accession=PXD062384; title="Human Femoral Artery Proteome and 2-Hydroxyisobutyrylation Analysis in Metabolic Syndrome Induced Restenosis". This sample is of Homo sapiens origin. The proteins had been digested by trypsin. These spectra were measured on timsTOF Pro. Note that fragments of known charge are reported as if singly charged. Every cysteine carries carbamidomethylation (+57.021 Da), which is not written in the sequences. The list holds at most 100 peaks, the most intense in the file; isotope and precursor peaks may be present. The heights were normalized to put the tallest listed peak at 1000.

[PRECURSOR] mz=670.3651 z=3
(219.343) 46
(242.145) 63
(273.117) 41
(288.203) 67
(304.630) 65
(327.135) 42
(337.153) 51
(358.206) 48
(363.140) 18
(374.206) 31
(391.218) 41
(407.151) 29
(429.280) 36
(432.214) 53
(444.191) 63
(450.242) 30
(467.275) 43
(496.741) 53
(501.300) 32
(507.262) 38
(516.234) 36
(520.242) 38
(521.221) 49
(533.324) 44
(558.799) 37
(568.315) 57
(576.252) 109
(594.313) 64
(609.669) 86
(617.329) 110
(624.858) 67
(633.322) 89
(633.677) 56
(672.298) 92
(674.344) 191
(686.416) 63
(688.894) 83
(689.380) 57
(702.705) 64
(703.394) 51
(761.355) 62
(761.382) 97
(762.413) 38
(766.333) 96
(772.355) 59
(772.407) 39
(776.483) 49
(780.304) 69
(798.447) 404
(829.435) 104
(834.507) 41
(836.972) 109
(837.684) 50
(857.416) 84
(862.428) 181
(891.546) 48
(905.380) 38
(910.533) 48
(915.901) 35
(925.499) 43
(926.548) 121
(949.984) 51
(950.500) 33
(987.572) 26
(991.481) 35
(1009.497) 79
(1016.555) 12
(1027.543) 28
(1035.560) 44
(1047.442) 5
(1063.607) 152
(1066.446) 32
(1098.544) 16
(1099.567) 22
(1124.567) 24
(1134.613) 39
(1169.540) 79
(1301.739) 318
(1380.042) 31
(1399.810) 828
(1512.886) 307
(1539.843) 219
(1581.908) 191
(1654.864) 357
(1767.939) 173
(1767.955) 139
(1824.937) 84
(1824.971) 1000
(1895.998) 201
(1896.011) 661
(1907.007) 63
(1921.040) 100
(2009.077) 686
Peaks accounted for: y4 at 432.214; y8 at 798.447; y9 at 926.548; y10 at 1063.607; y13^2 at 688.894; y14 at 1539.843; y15 at 1654.864; y16 at 1767.939; y17 at 1824.971; y18 at 1895.998; b3 at 242.145; b6 at 633.322; y8-NH3^2 at 391.218; b13-H2O^2 at 674.344; prec at 2009.077
Proposed peptide: LAGLDYELAHKPGLVAGER
Confidence in the match: very high
Mods: none
Precursor mass error: -0.4 ppm
Cleavages seen: 10 of 18
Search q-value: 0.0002
Protein: Signal peptide, CUB and EGF-like domain-containing protein 3 (SCUBE3, Q8IX30)
Location: 600-618
Measured neutral mass: 2008.073 Da
Residues the ladder does not order: E7-A9, P12-V15, A16-R19